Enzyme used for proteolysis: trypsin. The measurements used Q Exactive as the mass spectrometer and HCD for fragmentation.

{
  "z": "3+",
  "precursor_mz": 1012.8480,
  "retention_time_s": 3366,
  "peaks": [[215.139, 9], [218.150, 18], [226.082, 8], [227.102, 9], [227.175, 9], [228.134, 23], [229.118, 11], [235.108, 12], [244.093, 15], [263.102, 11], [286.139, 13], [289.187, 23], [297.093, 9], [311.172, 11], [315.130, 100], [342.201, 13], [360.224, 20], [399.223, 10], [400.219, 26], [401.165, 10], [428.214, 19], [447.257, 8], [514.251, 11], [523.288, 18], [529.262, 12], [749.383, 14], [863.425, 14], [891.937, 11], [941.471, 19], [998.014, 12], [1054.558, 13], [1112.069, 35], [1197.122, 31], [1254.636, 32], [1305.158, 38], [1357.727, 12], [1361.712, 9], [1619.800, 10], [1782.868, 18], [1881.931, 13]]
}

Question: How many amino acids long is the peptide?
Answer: Residues: 28.

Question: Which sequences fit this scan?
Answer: AENLTDGIDLIVYTAAIREDNPEYAAAK [99%]

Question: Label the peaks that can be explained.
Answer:
ion	m/z
y2	218.15
y3	289.19
y4	360.22
y5	523.29
y7	749.38
y8	863.43
y15	1619.80
y16	1782.87
y16^2	891.94
y17	1881.93
y17^2	941.47
y18^2	998.01
y19^2	1054.56
y20^2	1112.07
y22^2	1197.12
y24^2	1305.16
y25^2	1361.71
b3	315.13
b4	428.21
b5	529.26
a4	400.22
int(LT)	215.14
int(EN-18)	226.08
int(PE)	227.10
int(LI)	227.18
int(NL)	228.13
int(ID)	229.12
int(YA)	235.11
int(EN)	244.09
int(DGI)	286.14
int(IDL)	342.20
int(GIDL)	399.22
int(DGID)	401.17

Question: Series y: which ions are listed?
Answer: y2, y3, y4, y5, y7, y8, y15, y16, y17, y18, y19, y20, y22, y24 and y25.

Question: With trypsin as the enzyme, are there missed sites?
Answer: 1, C-terminal to R18.

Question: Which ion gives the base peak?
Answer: The peak at m/z 315.130 is b3: the first 3 residues (AEN), charge 1+.

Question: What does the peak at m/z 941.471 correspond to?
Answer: It is y17^2 at m/z 941.471: the last 17 residues (VYTAAIREDNPEYAAAK), charge 2+.